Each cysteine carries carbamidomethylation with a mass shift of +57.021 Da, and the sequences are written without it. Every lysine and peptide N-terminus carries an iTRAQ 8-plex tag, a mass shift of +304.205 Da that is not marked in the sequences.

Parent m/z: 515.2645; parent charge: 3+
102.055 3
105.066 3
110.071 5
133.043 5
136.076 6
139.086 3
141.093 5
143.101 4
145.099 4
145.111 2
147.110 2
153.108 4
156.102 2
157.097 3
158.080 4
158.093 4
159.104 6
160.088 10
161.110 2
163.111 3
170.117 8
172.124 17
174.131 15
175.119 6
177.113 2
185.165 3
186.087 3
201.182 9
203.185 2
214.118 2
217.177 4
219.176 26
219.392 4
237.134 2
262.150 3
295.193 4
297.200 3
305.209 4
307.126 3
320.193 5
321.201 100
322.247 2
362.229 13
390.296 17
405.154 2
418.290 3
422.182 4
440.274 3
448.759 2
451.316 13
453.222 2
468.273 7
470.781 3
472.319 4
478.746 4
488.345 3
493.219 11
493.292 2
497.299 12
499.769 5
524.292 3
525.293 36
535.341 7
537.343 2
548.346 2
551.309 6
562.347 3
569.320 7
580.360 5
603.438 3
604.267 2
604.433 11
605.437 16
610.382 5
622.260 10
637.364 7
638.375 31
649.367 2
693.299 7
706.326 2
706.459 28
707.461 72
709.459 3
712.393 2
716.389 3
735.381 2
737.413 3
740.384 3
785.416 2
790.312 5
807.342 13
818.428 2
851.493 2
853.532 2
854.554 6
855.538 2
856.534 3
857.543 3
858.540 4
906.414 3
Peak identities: 102.055 [imm. E], 133.043 [imm. C(cam)], 136.076 [imm. Y], 158.093 [y1-NH3], 175.119 [y1], 262.150 [y2], 362.229 [b1], 405.154 [y3-NH3], 422.182 [y3], 493.219 [y4], 497.299 [a2], 525.293 [b2], 610.382 [a3], 622.260 [y5], 638.375 [b3], 693.299 [y6], 790.312 [y7-NH3], 807.342 [y7], 851.493 [b5], 906.414 [y8]
Leading candidate: GYIVNAEACSR
Confidence in the match: 99%
Also possible: none close
Modifications: only the fixed ones | Molecular formula: C58[13C]7H106N19[15N]O21S | Error: -3.3 ppm | Intensity explained: 24% | Bond coverage: 10 of 10

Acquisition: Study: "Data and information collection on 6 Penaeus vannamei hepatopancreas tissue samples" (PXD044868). The sample under study is from Penaeus vannamei. Conditions of this sample: material: hepatopancreas; treatment: white spot syndrome virus infection; time: 12 h post infection. Enzymatic digestion was performed using trypsin. MS used: Q Exactive HF.